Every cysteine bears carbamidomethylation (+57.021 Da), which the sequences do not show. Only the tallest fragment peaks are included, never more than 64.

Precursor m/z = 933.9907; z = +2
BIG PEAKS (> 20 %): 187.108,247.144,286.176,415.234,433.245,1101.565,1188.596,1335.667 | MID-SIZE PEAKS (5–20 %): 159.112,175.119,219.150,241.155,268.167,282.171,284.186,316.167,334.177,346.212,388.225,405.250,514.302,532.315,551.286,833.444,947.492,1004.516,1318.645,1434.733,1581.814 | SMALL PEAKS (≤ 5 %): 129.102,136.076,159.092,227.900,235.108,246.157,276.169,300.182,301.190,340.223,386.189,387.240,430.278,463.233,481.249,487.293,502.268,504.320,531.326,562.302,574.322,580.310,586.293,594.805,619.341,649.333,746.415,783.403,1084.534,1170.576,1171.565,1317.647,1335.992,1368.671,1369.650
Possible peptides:
1) SVVFVFSPGNSSQTALAR	almost certain
Mods: none
Mass error: +1.8 ppm
Matched intensity: 89%
Bond coverage: 14 of 17
Neutral mass: 1865.967 Da
Peak labels: y11 = 1101.565; y13 = 1335.667; y12 = 1188.596; b3 = 286.176; b4 = 433.245; VF internal = 247.144; b2 = 187.108; b4-18 = 415.234; VF-28 internal = 219.150; y14 = 1434.733; a2 = 159.112; a4 = 405.250; y11^2 = 551.286; y1 = 175.119; VVF internal = 346.212; b5-18 = 514.302; b5 = 532.315; VFS-18 internal = 316.167; y10 = 1004.516; b3-18 = 268.167; VFS internal = 334.177; y15 = 1581.814; b13-18 = 1318.645; y8 = 833.444; y9 = 947.492; a5 = 504.320; y12^2 = 594.805; y7 = 746.415; FS internal = 235.108; y13-18 = 1317.647; y12-17 = 1171.565; y2 = 246.157; y4 = 430.278; FVFS internal = 481.249; y5 = 531.326; y11-17 = 1084.534; y12-17^2 = 586.293

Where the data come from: Taxon: Myxococcus xanthus DK 1622. Sample conditions: strain: DK1622 derivative. Protease for the digest: trypsin. Source instrument: Q Exactive.